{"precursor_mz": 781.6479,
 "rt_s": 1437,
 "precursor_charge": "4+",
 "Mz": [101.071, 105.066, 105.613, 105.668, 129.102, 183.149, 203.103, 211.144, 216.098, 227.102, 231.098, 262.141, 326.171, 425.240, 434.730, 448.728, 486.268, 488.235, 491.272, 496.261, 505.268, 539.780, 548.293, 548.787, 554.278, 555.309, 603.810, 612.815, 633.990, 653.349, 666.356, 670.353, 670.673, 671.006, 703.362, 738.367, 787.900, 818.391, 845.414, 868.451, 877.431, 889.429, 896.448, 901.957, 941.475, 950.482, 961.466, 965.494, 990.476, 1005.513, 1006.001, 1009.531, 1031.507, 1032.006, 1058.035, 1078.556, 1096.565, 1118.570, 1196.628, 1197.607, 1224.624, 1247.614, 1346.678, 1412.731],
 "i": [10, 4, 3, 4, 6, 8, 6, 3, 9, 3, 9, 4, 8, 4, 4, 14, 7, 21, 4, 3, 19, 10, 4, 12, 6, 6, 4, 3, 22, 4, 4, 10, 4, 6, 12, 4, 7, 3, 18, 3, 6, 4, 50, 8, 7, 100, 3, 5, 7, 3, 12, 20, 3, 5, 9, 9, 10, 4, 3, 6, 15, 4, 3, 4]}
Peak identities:
101.071 → immonium Q
129.102 → y1-H2O
183.149 → internal-PI-CO
203.103 → a2
211.144 → internal-PI
216.098 → internal-SQ
227.102 → internal-PE
231.098 → b2
262.141 → y2
326.171 → internal-PID
425.240 → internal-PIDV
448.728 → b8++
486.268 → b4
488.235 → y4
496.261 → b9-H2O++
505.268 → b9++
539.780 → b10-H2O++
548.787 → b10++
603.810 → b11-H2O++
612.815 → b11++
633.990 → y17+++
653.349 → internal-PIDVEV
670.353 → b6
703.362 → y6
738.367 → y13++
787.900 → y14++
818.391 → y7
845.414 → y15++
868.451 → a8
889.429 → y8
896.448 → b8
901.957 → y16++
941.475 → y17-H2O++
950.482 → y17++
990.476 → y9
1005.513 → y18-H2O++
1006.001 → y18-NH3++
1009.531 → b9
1058.035 → y19++
1078.556 → b10-H2O
1096.565 → b10
1118.570 → y10
1196.628 → a11
1224.624 → b11
1247.614 → y11
1346.678 → y12
ID: TEVRPSPELSQPIDVEVEKTADSKPEDK
Match confidence: 99%
Molecular formula: C133H219N35O51 | Backbone bonds with an ion: 20 of 27 | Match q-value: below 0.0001 | Source protein: Sec-independent protein translocase protein TatA (tatA, B2UMD4) | Location: 72-99 | Organism: Akkermansia muciniphila | Neutral mass: 3122.562 Da | Order not fixed by the main ion series: T1-E2, V3-R4, P5-S6, P7-E8, S23-K24, P25-E26, D27-K28

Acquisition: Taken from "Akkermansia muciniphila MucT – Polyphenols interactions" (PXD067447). Species sampled: Akkermansia muciniphila ATCC BAA-835. Sample conditions: strain: MucT (ATCC BAA-835); material: cells; medium: basal medium; treatment: vehicle control; time: 21 h. The proteins underwent trypsin digestion. Fragment spectra were generated by HCD and measured on Orbitrap Exploris 480.